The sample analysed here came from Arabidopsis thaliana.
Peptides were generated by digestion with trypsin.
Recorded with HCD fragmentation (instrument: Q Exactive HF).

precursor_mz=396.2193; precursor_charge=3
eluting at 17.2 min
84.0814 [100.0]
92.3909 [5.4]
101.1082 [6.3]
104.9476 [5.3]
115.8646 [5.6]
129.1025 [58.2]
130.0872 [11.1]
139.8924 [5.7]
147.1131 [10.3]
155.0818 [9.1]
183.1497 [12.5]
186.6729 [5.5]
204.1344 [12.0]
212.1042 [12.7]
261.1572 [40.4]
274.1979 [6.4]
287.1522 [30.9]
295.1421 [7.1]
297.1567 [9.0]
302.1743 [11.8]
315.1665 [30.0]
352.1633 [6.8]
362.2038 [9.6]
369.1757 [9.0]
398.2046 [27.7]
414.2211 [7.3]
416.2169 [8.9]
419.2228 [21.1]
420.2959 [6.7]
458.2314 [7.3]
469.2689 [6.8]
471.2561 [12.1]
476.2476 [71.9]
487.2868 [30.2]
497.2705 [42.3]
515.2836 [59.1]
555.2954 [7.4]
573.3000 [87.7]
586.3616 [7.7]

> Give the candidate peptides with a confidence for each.
KGETVVPGGTGGK
Probability correct: 0.99

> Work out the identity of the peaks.
- 147.1131: y1
- 204.1344: y2
- 261.1572: y3
- 362.2038: y4
- 419.2228: y5
- 476.2476: y6
- 573.3000: y7
- 287.1522: y7^2
- 315.1665: b3
- 416.2169: b4
- 515.2836: b5
- 129.1025: y1-H2O
- 130.0872: y1-NH3
- 458.2314: y6-H2O
- 297.1567: b3-H2O
- 398.2046: b4-H2O
- 497.2705: b5-H2O
- 101.1082: a1
- 487.2868: a5
- 155.0818: internal-PG
- 212.1042: internal-PGG
- 84.0814: imm K-NH3